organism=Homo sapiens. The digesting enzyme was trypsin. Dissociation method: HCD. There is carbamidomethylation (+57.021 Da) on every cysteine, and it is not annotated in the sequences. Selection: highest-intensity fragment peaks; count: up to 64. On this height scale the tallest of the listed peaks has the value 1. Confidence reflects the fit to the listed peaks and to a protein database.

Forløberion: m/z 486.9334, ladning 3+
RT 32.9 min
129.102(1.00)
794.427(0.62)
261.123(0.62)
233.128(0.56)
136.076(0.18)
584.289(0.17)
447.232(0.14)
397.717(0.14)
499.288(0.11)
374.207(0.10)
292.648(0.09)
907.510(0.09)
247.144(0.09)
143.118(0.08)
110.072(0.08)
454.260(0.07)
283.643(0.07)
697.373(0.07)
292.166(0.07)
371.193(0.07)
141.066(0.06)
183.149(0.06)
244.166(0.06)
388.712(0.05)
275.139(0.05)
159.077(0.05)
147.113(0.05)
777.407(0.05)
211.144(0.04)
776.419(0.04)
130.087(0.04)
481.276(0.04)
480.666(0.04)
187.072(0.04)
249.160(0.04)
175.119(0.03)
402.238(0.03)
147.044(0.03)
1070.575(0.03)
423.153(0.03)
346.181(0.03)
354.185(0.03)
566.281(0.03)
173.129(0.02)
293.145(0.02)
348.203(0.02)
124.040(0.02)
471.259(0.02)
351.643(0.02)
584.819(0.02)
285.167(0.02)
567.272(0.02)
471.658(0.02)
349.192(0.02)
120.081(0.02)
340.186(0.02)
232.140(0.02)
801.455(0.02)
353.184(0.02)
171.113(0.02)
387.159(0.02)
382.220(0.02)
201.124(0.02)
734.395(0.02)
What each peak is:
immonium H: 110.072
immonium Y: 136.076
y1: 175.119
y2: 232.140
b2-NH3: 275.139
y5-H2O(2+): 283.643
b2: 292.166
y5(2+): 292.648
y6-H2O(2+): 340.186
y3: 346.181
int. PLH: 348.203
y6(2+): 349.192
int. PYL: 374.207
y7-H2O(2+): 388.712
y7(2+): 397.717
y4: 447.232
y8(2+): 454.260
int. PYLP: 471.259
y5-H2O: 566.281
y5: 584.289
y6: 697.373
y7-H2O: 776.419
y7-NH3: 777.407
y7: 794.427
y8: 907.510
y9: 1070.575
Top hit: YKPYLPLHTNGR - 99%
Modified residues: none
Chemical formula: C68H103N19O17
Mass error: +0.3 ppm
Organism: Homo sapiens
Observed mass: 1457.778 Da
Order taken from the database: Y1-K2